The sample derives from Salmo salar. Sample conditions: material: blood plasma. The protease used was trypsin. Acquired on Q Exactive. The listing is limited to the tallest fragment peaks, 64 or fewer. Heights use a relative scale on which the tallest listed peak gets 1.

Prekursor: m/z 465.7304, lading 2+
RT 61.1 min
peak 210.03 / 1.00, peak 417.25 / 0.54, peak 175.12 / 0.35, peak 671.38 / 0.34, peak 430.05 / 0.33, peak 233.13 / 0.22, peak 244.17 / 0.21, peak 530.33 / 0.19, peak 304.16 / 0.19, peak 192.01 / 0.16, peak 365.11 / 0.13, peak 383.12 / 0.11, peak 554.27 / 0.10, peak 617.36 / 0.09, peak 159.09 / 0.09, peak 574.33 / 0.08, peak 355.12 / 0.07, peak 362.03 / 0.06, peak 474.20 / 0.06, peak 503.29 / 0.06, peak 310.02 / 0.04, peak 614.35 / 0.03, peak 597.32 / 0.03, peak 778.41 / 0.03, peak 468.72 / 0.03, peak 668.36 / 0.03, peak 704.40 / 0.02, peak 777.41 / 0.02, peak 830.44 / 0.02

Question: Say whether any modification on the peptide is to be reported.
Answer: Yes, the peptide carries cyclisation to pyroglutamate on the N-terminus.

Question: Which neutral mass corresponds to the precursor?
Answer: 929.446 Da, where the mass equals 2 times (m/z − 1.00728).

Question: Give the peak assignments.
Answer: y1 at 175.12 | y2 at 304.16 | b4-18 at 383.12 | y3 at 417.25 | y4 at 530.33 | y5 at 617.36 | y6 at 704.40

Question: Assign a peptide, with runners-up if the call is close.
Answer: [Gln->pyro-Glu]-QDSSILER (very strong)

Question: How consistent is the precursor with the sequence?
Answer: We calculate m/z 465.7300, so the error is +0.9 ppm.

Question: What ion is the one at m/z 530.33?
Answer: The signal at m/z 530.33 is annotated y4: the last 4 residues (ILER), charge 1+.

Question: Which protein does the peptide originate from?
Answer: Vitamin K-dependent protein S isoform X1 (LOC106612582, A0A1S3SYC9), residues 219 to 226.

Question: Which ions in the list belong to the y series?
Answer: y1, y2, y3, y4, y5 and y6.